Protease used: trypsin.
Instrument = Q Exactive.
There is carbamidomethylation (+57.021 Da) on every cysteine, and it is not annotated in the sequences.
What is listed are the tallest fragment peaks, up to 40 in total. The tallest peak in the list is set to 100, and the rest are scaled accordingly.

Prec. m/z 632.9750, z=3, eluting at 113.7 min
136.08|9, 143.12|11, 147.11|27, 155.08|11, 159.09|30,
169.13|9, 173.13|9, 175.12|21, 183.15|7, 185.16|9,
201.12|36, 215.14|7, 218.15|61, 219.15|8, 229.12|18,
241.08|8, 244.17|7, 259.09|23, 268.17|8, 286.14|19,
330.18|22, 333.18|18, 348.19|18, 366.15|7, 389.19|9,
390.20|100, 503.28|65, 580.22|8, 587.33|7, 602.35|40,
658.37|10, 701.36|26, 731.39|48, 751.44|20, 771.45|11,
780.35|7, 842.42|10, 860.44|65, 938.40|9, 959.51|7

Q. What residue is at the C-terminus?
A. Lysine, K.

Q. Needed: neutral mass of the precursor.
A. 1895.903 Da, found by subtracting 1.00728 from the m/z and multiplying the difference by 3.

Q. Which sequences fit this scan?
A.
- ISFMWDSAVEEVLGDAK	confident, 99%

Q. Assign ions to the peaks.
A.
* 390.20 = y4
* 860.44 = y8
* 503.28 = y5
* 218.15 = y2
* 731.39 = y7
* 602.35 = y6
* 201.12 = b2
* 159.09 = W immonium
* 147.11 = y1
* 259.09 = internal EE
* 330.18 = b3-H2O
* 286.14 = internal LGD
* 348.19 = b3
* 333.18 = y3
* 229.12 = internal VE
* 842.42 = y8-H2O
* 173.13 = a2
* 580.22 = internal FMWD
* 241.08 = internal EE-H2O
* 366.15 = internal SFM
* 959.51 = y9

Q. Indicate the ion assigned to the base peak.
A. At m/z 390.20 the ion is y4, which denotes the last 4 residues (GDAK), charge 1+.

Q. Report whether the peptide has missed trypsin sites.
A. None.

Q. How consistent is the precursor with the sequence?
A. That is an error of +3.0 ppm, since the calculated m/z is 632.9731.